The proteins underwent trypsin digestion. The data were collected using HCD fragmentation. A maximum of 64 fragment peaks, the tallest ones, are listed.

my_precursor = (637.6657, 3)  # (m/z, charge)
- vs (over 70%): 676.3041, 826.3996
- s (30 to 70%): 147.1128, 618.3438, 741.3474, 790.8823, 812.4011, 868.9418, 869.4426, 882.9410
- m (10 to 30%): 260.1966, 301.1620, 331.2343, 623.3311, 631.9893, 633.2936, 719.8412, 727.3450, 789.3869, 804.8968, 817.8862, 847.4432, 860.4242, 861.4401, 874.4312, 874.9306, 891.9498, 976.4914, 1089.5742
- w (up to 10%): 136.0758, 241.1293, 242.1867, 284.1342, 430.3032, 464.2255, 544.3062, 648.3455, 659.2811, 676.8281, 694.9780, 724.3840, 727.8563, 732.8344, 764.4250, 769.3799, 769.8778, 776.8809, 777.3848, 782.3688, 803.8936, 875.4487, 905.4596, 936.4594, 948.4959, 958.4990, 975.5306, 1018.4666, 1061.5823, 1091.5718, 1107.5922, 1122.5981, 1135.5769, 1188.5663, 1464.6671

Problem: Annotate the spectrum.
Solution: y1 = 147.1128, y2 = 260.1966, y3 = 331.2343, y4 = 430.3032, y8 = 975.5306, y9 = 1122.5981, y10++ = 618.3438, y12++ = 724.3840, b2 = 301.1620, b3 = 464.2255, b5 = 676.3041, b6 = 789.3869, b7 = 936.4594, b10++ = 676.8281, b11++ = 741.3474, b12++ = 790.8823, b13++ = 826.3996, b14++ = 882.9410, y2-H2O = 242.1867, y8-NH3 = 958.4990, y14-NH3++ = 875.4487, b2-NH3 = 284.1342, b5-NH3 = 659.2811, b11-NH3 = 1464.6671, b11-NH3++ = 732.8344, b12-NH3++ = 782.3688, b13-NH3++ = 817.8862, b14-NH3++ = 874.4312, precursor-NH3+++ = 631.9893, imm Y = 136.0758, b14-NH3++ iso1 = 874.9306

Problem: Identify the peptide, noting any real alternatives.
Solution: [Carbamyl]-TRYPDIFMREEVALK - 99%

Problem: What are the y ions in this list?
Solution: y1, y2, y3, y4, y8, y9, y10 and y12.

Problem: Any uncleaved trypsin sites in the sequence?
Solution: The missed-cleavage count is 2, with no cut after R2 and R9.

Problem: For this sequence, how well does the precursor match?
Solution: +1.7 ppm, based on a calculated m/z of 637.6646.